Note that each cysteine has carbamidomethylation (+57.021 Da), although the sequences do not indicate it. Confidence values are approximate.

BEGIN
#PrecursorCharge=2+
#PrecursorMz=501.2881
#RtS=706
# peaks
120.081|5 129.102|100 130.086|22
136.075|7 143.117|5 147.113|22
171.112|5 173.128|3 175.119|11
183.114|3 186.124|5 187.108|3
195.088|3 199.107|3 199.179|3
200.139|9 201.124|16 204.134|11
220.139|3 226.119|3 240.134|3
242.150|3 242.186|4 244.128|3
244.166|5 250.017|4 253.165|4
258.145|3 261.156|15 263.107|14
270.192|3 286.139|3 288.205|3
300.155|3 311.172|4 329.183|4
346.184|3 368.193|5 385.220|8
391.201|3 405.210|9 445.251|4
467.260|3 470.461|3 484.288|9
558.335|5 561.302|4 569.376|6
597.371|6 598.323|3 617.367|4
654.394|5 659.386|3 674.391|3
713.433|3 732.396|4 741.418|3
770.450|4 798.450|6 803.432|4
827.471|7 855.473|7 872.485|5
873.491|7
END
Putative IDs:
* IRDVIGSGGK 99%
PTMs: none
Bond coverage: 8 of 9
Residues whose order the peaks leave open: I1-R2
Fragment matches: 129.102 y1-H2O | 130.086 y1-NH3 | 147.113 y1 | 186.124 y2-H2O | 187.108 y2-NH3 | 204.134 y2 | 240.134 internal IGS-H2O | 244.128 y3-NH3 | 253.165 b2-NH3 | 258.145 internal IGS | 261.156 y3 | 270.192 b2 | 368.193 b3-NH3 | 385.220 b3 | 405.210 y5 | 467.260 b4-NH3 | 484.288 b4 | 569.376 a5 | 597.371 b5 | 617.367 y7 | 654.394 b6 | 713.433 a7 | 732.396 y8 | 741.418 b7 | 770.450 a8 | 798.450 b8 | 827.471 a9 | 855.473 b9

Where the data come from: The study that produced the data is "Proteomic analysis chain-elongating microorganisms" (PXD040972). Recorded for this sample: organism: Clostridium kluyveri-dominated enrichment culture; material: cell pellet; medium: mineral medium. Digestion was done with trypsin. MS/MS on Q Exactive, fragmentation by HCD.